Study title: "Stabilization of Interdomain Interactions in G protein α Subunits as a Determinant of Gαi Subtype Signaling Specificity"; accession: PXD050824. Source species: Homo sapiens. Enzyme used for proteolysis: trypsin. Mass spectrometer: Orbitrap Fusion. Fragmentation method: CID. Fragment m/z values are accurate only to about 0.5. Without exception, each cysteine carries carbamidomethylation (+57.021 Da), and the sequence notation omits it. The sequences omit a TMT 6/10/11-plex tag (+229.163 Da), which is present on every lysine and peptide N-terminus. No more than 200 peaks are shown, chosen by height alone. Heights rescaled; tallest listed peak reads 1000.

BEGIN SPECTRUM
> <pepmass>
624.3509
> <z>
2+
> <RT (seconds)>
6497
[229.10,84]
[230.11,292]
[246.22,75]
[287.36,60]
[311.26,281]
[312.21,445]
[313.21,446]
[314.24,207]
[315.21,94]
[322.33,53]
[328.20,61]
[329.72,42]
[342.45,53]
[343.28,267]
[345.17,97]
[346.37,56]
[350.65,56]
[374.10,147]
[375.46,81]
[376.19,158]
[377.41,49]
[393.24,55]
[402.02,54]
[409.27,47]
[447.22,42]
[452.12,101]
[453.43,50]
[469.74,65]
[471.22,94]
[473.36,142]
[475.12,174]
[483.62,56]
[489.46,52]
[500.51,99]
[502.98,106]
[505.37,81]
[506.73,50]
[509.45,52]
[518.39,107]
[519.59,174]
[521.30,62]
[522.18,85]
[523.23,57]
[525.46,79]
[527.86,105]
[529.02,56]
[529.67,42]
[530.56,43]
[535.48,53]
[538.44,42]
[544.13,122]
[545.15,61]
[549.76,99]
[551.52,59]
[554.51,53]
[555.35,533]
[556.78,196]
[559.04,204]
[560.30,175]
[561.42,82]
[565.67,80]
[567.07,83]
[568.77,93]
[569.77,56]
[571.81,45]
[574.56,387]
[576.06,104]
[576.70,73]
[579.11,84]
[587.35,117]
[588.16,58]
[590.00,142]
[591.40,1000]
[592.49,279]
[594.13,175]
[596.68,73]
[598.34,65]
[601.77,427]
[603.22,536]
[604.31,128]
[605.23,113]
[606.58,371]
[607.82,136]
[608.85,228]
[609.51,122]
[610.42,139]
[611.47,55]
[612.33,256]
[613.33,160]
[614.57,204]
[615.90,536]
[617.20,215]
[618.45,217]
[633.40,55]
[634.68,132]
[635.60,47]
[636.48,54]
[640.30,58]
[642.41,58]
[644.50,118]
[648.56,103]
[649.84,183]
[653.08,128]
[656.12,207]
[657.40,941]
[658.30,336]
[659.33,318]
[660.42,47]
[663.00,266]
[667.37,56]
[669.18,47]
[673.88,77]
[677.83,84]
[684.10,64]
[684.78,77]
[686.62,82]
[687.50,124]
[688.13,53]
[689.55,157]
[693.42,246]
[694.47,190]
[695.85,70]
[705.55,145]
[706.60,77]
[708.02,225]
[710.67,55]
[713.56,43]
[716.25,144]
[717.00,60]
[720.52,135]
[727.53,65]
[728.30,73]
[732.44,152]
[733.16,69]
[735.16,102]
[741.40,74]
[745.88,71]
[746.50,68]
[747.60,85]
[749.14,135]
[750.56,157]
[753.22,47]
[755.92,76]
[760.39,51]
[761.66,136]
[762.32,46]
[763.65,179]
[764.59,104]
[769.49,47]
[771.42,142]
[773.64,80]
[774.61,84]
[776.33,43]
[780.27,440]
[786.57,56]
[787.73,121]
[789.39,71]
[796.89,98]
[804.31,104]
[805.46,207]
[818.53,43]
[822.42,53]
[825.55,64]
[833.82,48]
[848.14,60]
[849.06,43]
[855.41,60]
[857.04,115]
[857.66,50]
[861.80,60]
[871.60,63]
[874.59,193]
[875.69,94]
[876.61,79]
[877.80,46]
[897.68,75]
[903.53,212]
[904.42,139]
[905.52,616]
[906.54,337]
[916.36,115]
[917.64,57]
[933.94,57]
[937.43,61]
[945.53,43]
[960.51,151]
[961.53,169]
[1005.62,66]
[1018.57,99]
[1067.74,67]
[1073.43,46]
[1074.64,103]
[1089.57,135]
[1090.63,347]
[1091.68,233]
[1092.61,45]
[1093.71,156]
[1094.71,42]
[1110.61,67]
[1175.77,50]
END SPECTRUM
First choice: GSPADFVGLR (prob. 99%)
Molecular formula: C53[13C]4H91N14[15N]O16 | Monoisotopic mass: 1246.6873 Da | Error: -0.0 ppm | Share of listed intensity explained: 15% | From protein: Regulator of G-protein signaling 12 (RGS12, O14924) | Position in protein: 50-59 | Observed mass: 1246.687 Da | Residues the ladder does not order: A4-D5, L9-R10
Assignments:
- y3, 345.17
- y5, 591.40
- y8, 874.59
- y9, 961.53
- b2, 374.10
- b3, 471.22
- b5, 657.40
- b6, 804.31
- b7, 903.53
- b8, 960.51
- y5 isotope, 592.49
- b5 isotope, 658.30
- y8 isotope, 875.69
- b7 isotope, 904.42